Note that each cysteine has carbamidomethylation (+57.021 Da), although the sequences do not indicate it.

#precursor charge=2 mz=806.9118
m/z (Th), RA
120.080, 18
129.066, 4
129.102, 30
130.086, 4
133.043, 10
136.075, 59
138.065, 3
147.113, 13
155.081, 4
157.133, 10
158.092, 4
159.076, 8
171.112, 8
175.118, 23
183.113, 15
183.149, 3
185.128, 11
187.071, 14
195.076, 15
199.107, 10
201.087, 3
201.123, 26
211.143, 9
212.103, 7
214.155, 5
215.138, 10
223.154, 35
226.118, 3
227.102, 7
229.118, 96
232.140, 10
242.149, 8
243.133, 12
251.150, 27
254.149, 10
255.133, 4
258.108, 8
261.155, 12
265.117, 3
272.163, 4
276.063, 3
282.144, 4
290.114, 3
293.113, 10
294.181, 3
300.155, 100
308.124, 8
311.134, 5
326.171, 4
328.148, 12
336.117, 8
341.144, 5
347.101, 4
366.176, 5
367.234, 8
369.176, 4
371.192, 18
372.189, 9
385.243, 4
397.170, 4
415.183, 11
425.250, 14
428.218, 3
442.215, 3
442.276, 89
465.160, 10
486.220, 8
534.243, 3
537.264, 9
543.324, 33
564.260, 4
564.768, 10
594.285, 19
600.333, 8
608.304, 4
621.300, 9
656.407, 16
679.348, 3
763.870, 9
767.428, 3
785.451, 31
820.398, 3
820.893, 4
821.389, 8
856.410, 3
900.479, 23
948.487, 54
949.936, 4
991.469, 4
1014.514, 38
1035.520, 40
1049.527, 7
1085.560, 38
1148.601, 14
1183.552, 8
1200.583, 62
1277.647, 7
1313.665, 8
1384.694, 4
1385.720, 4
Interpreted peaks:
ion	m/z
int AL-28	157.133
y1-17	158.092
int DA-28	159.076
int LG	171.112
y1	175.118
int PL-28	183.149
int AL	185.128
int DA	187.071
int TP	199.107
a2	201.123
int PL	211.143
int LT	215.138
b2	229.118
y2	232.140
int EL	243.133
a3	272.163
b3-18	282.144
b3	300.155
int ALDA	371.192
int DALD	415.183
y4-17	425.250
y4	442.276
y5	543.324
y6	656.407
y7	785.451
y8	900.479
y9	1014.514
y10	1085.560
y11-17	1183.552
y11	1200.583
y12	1313.665
y13	1384.694
Rank 1: LDALDANDELTPLGR
Estimated confidence: 99%
Error: -0.8 ppm | Matched intensity: 53% | Bond coverage: 12 of 14 | From protein: ATP-dependent RNA helicase A (DHX9, Q08211)

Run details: The sample material stems from Homo sapiens. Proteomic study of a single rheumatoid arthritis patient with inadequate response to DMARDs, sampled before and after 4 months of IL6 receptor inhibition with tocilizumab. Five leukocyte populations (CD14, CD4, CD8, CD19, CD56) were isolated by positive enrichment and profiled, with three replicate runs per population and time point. Sample details: clinical group: rheumatoid arthritis; material: CD8+ T cells; treatment: tocilizumab; time: 4 months; method: LC-MS/MS Q Exactive. Fragmentation by HCD.